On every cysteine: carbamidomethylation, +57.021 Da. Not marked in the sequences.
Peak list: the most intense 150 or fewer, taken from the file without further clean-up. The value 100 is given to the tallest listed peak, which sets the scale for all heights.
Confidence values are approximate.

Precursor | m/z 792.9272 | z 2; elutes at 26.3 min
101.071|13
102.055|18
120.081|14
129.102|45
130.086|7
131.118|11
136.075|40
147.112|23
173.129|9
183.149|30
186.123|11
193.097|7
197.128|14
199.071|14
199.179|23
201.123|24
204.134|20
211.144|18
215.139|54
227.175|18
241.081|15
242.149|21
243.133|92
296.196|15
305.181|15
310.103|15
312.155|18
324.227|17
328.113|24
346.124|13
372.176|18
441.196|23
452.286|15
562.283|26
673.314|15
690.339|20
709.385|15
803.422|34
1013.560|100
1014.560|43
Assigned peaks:
mz,ion
147.11,y1 +K
204.13,y2 +G
305.18,y3 +T
562.28,y5 +QE
690.34,y6 +Q
803.42,y7 +L
1013.56,y9 +PI
243.13,b2 +LE
372.18,b3 +E
129.10,y1-H2O
130.09,y1-NH3
186.12,y2-H2O
673.31,y6-NH3
441.20,b4-H2O
215.14,a2
173.13,int(SL-CO)
183.15,int(LP-CO)
199.18,int(IL-CO)
201.12,int(SL)
211.14,int(LP)
227.18,int(IL)
242.15,int(LQ)
324.23,int(LPI)
328.11,int(EES-H2O)
346.12,int(EES)
452.29,int(PILQ)
709.39,int(PILQQE)
101.07,Q immonium
102.06,E immonium
1014.56,y9 M+1
Proposed peptides:
- LEESLPILQQETGK - 99%
PTMs: none
Molecular formula: C69H117N17O25
Monoisotopic mass: 1583.8407 Da
Share of listed intensity explained: 83%
Cleavages seen: 9 of 13
Protein match: Perilipin 3 (PLIN3, A0A9L0SRM1)
Residues: 209-222
Protein's organism: Equus caballus
Neutral mass: 1583.840 Da
Residues whose order the peaks leave open: L1-E2, S4-L5, P6-I7, Q10-E11

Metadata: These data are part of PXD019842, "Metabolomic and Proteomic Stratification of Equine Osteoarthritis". The origin of the sample is Equus caballus. The sample: material: synovial fluid; extract: ProteoMiner depleted. Peptides were produced with trypsin as the protease. Which instrument? Q Exactive.